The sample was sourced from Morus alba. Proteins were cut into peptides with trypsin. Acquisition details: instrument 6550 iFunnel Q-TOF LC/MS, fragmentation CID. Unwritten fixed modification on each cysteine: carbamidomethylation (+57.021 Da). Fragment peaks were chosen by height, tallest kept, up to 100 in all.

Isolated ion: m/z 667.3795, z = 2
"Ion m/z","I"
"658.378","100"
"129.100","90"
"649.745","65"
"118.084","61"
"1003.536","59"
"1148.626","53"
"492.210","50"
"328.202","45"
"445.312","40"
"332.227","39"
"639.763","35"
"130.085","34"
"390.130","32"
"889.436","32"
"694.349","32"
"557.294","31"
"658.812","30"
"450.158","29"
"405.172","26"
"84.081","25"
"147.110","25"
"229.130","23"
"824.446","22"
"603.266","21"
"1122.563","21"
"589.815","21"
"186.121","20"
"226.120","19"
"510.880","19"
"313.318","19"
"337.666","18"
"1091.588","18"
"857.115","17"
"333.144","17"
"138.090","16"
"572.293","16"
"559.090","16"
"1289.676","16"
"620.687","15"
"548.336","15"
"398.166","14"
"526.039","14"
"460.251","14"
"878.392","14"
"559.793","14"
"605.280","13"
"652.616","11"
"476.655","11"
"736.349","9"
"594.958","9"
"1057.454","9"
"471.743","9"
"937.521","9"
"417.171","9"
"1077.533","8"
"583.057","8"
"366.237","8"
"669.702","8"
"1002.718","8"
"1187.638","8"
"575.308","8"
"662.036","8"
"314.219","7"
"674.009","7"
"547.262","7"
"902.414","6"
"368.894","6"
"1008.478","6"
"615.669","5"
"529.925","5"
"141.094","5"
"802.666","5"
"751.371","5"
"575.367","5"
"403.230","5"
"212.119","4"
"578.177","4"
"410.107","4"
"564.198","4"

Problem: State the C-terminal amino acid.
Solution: Lysine, symbol K.

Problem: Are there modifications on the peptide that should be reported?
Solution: No.

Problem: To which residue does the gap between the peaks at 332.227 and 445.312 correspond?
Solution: gap=113.085; residue=leucine or isoleucine (L/I); residue mass=113.084

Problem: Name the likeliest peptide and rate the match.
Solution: GKGPGLYTDIGKK
Assignment confidence: 0.99

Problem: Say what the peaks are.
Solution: 84.081 Imm-K-NH3, 129.100 y1-H2O, 130.085 y1-NH3, 147.110 y1, 186.121 b2, 226.120 b3-NH3, 314.219 y3-H2O, 332.227 y3, 445.312 y4, 658.378 prec-H2O(2+), 824.446 y7, 889.436 b9, 937.521 y8, 1091.588 y10, 1148.626 y11, 1187.638 b12